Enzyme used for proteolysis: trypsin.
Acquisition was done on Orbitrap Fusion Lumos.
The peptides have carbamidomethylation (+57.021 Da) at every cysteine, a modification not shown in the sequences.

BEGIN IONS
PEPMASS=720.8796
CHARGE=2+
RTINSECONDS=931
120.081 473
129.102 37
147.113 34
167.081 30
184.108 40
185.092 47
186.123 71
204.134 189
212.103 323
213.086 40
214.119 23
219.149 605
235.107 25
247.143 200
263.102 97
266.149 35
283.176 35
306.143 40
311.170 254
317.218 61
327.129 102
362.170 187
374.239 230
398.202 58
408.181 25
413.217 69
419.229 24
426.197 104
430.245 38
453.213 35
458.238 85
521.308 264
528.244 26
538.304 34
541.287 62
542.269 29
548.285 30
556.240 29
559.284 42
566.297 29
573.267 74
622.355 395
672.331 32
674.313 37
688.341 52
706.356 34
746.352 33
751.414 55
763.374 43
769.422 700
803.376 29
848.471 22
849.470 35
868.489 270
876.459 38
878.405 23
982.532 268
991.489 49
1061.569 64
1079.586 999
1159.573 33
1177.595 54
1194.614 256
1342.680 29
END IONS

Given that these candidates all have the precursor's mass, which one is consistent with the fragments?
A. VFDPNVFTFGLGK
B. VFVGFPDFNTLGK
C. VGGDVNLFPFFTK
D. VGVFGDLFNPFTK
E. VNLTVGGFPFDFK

Candidate A. For the b and y ions, the match counts are 15 for A, 6 for B, 2 for C, 1 for D and 2 for E.

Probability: 0.99
Annotation: 120.08 [F immonium] | 129.10 [y1-H2O+] | 147.11 [y1+] | 184.11 [PN-CO internal] | 185.09 [DP-CO internal] | 186.12 [y2-H2O+] | 204.13 [y2+] | 212.10 [PN internal] | 213.09 [DP internal] | 214.12 [NV internal] | 219.15 [a2+] | 235.11 [FD-CO internal] | 247.14 [b2+] | 263.10 [FD internal] | 306.14 [TFG internal] | 311.17 [PNV internal] | 317.22 [y3+] | 327.13 [DPN internal] | 362.17 [b3+] | 374.24 [y4+] | 419.23 [TFGL internal] | 426.20 [DPNV internal] | 453.21 [FTFG internal] | 458.24 [PNVF internal] | 521.31 [y5+] | 556.24 [b5-NH3+] | 559.28 [PNVFT internal] | 573.27 [b5+] | 622.36 [y6+] | 672.33 [b6+] | 706.36 [PNVFTF internal] | 751.41 [y7-H2O+] | 769.42 [y7+] | 868.49 [y8+] | 982.53 [y9+] | 1061.57 [y10-H2O+] | 1079.59 [y10+] | 1177.60 [y11-NH3+] | 1194.61 [y11+]